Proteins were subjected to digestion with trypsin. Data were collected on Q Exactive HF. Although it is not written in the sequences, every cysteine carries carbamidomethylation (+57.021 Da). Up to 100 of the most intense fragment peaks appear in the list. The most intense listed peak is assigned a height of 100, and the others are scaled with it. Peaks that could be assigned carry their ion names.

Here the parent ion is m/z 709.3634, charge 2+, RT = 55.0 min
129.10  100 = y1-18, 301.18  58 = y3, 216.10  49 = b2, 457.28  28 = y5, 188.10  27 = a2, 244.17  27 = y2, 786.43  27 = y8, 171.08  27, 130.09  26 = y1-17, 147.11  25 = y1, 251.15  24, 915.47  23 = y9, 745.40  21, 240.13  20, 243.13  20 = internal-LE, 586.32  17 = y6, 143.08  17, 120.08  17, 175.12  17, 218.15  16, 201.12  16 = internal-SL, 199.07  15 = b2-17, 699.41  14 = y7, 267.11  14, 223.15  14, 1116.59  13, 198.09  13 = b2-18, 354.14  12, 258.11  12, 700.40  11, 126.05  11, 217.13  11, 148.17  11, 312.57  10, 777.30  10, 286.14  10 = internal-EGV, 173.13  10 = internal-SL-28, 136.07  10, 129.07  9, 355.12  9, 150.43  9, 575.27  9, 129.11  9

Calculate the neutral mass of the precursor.
In daltons, 1416.712, from (m/z − 1.00728) × 2.

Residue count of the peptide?
Its length is 14 residues.

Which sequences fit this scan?
NTSSLESIEGVGPK
Match confidence: confident
Runners-up: -

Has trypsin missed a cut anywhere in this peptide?
None were missed.

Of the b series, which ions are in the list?
b2.

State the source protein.
UvrABC system protein C (uvrC, B4EXV4, Proteus mirabilis), residues 554 to 567.

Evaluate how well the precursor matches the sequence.
The calculated value is m/z 709.3621, and the resulting error is +1.8 ppm.